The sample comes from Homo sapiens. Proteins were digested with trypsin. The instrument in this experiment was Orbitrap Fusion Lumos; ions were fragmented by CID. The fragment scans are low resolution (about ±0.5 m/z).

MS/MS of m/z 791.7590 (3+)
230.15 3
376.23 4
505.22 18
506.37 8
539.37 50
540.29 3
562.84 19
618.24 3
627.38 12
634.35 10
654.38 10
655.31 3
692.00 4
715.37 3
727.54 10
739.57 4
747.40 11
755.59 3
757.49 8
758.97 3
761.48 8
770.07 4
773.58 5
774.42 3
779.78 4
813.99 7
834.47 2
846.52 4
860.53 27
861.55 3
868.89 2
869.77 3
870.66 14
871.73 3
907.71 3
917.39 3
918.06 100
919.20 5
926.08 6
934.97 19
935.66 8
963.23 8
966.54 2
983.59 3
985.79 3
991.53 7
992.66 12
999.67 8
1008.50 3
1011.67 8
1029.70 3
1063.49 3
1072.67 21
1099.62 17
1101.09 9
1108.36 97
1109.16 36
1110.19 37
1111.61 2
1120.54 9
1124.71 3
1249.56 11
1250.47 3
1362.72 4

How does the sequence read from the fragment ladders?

Neutral mass 2372.255 Da (precursor m/z 791.7590, 3+).

Series: y; read from: C-terminus; start: water plus a proton (19.018):
y1 376.23: +357.21 = K(+229.16)
y2 539.37: +163.14 = Y
y3 654.38: +115.01 = D
y4 1011.67: +357.29 = K(+229.16)
y5 1124.71: +113.04 = L/I
From the final y ion to the whole peptide (MH+): 1248.55 = a gap, not read here

b ions in order from the N-terminus, measured from a proton (1.007):
b2 505.22: +504.21 = a gap (could be C(+57.02) + D, or F + Q, or M(+15.99) + Q, after taking off the terminal +229.16, in either order)
b3 634.35: +129.13 = E
b4 747.40: +113.05 = L/I
b6 991.53: +244.13 = a gap (could be D + E, or F + P, or L/I + M, or M(+15.99) + P, in either order)
b7 1120.54: +129.01 = E
b8 1249.56: +129.02 = E
b9 1362.72: +113.16 = L/I

Sequence with mass gaps: [gap 504.21]EL[gap 244.13]EELK[TMT6plex]DYK[TMT6plex]. Read L as L or I.

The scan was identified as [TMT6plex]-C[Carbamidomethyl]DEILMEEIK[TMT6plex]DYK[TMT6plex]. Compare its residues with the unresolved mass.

- [TMT6plex]-C[Carbamidomethyl]D: calculated 504.221, observed 504.21
- LM: calculated 244.125, observed 244.13
Its calculated mass is 2372.258 Da, and the precursor gives 2372.255.

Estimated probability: 99%
Fragment annotation: 376.23: y1 | 539.37: y2 | 654.38: y3 | 1011.67: y4 | 1124.71: y5 | 562.84: y5^2 | 627.38: y6^2 | 692.00: y7^2 | 757.49: y8^2 | 813.99: y9^2 | 870.66: y10^2 | 934.97: y11^2 | 992.66: y12^2 | 505.22: b2 | 634.35: b3 | 747.40: b4 | 991.53: b6 | 1120.54: b7 | 1249.56: b8 | 1362.72: b9 | 918.06: b11^2 | 999.67: b12^2 | 926.08: y11-H2O^2 | 983.59: y12-H2O^2 | 860.53: b5 or b10^2 | 540.29: y2+i | 655.31: y3+i | 1250.47: b8+i